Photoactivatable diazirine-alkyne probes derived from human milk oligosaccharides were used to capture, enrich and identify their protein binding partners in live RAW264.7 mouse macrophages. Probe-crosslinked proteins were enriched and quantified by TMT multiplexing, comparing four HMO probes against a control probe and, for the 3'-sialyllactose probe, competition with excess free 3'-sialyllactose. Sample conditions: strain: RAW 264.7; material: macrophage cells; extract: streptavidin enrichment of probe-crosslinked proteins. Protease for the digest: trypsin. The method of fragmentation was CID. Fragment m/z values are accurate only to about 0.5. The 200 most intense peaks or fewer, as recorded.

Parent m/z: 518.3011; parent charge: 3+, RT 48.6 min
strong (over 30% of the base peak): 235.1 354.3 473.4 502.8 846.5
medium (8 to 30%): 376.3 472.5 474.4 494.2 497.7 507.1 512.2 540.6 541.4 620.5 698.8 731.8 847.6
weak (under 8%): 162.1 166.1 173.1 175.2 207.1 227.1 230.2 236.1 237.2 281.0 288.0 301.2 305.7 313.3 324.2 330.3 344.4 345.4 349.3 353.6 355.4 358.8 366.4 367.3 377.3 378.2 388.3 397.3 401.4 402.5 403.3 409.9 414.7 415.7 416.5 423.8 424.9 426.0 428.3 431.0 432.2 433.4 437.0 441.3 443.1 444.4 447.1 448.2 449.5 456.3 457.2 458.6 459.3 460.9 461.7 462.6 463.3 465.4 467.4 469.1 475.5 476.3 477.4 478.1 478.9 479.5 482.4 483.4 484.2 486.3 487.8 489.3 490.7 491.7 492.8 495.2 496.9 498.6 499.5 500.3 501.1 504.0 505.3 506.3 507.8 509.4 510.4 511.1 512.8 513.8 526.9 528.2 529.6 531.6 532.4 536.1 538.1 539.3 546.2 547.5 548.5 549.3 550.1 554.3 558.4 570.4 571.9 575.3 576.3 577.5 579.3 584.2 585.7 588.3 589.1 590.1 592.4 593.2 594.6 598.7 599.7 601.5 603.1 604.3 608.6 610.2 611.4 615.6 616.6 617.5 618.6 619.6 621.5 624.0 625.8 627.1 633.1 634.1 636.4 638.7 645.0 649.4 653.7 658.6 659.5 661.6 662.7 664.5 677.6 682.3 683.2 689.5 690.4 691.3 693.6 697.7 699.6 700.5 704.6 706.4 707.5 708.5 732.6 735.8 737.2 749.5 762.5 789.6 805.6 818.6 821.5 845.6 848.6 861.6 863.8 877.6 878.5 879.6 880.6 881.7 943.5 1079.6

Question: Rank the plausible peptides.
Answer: (+229.16)-ATAFPEPHPK(+229.16) 99%

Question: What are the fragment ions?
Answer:
* 376.3 = y1
* 707.5 = y4
* 354.3 = y4++
* 467.4 = y6++
* 402.5 = b2
* 620.5 = b4
* 846.5 = b6
* 943.5 = b7
* 472.5 = b7++
* 473.4 = y2 or b3
* 540.6 = b8++ or y7++
* 403.3 = b2 isotope
* 621.5 = b4 isotope
* 708.5 = y4 isotope
* 847.6 = b6 isotope

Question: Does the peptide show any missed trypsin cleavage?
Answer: The peptide contains none.

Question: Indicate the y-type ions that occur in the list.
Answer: y1, y4 and y6.

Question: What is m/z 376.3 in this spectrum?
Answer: m/z 376.3 is labelled y1, which refers to the last residue (K), charge 1+.

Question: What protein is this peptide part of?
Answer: Integrin alpha-4 (Itga4, Q00651), residues 947 to 956.